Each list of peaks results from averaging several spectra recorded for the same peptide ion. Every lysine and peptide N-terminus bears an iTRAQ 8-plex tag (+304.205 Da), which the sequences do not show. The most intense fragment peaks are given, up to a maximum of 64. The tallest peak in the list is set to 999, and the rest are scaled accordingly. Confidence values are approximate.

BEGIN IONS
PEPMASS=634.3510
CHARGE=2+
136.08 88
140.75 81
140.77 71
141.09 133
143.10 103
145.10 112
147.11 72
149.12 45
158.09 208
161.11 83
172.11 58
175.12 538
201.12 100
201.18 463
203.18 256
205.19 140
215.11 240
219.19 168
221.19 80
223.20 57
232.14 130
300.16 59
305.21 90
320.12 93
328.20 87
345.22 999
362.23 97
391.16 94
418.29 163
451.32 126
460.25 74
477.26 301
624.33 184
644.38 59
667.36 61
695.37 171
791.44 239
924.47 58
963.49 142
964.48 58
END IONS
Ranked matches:
1. GDFAIDIGR	firm, 99%
Modified residues: only the fixed ones; Elemental formula: C49[13C]7H90N15[15N]O17; Theoretical neutral mass: 1266.6875 Da; Intensity explained: 53%; Bond coverage: 8 of 8; Protein: Nucleoside diphosphate kinase 1 (NDK1, P39207); Protein positions: 103-111; Species: Arabidopsis thaliana; Order not fixed by the main ion series: none
Interpreted peaks: 175.12 = y1, 232.14 = y2, 345.22 = y3, 460.25 = y4, 644.38 = y6, 791.44 = y7, 362.23 = b1, 477.26 = b2, 624.33 = b3, 695.37 = b4, 158.09 = y1-NH3, 215.11 = y2-NH3, 328.20 = y3-NH3, 300.16 = int. AID

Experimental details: The sample material stems from Arabidopsis thaliana. These are HCD spectra.